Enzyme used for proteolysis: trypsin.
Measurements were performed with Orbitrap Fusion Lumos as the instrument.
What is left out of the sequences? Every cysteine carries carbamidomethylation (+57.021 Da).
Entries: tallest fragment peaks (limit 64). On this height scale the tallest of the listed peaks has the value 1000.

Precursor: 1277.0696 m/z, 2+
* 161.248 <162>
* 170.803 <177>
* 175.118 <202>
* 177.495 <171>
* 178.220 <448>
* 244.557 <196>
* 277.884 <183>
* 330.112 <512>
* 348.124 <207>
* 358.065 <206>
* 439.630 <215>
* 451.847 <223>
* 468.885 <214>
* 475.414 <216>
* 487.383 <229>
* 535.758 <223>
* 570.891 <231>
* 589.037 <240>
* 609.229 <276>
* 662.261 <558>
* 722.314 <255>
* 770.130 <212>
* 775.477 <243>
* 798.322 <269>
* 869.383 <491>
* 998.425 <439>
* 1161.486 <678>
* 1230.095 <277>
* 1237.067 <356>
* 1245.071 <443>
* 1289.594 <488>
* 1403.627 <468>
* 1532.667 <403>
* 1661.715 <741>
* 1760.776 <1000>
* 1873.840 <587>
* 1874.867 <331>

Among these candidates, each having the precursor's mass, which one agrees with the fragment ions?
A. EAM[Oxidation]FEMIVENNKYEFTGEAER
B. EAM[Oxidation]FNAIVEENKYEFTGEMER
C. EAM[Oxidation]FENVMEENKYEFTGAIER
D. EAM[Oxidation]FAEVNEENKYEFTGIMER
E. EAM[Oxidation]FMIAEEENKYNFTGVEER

Option: B; peptide: EAM[Oxidation]FNAIVEENKYEFTGEMER. Totals of matched b and y ions: 2 for A, 13 for B, 2 for C, 2 for D and 2 for E.

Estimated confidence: 99%
Peak labels: [(175.12, "y1"), (330.11, "b3-H2O"), (348.12, "b3"), (609.23, "b5"), (662.26, "b6-H2O"), (722.31, "y6"), (869.38, "y7"), (998.43, "y8"), (1161.49, "y9"), (1245.07, "precursor-CH4SO 2+"), (1289.59, "y10"), (1403.63, "y11"), (1532.67, "y12"), (1661.72, "y13"), (1760.78, "y14"), (1873.84, "y15")]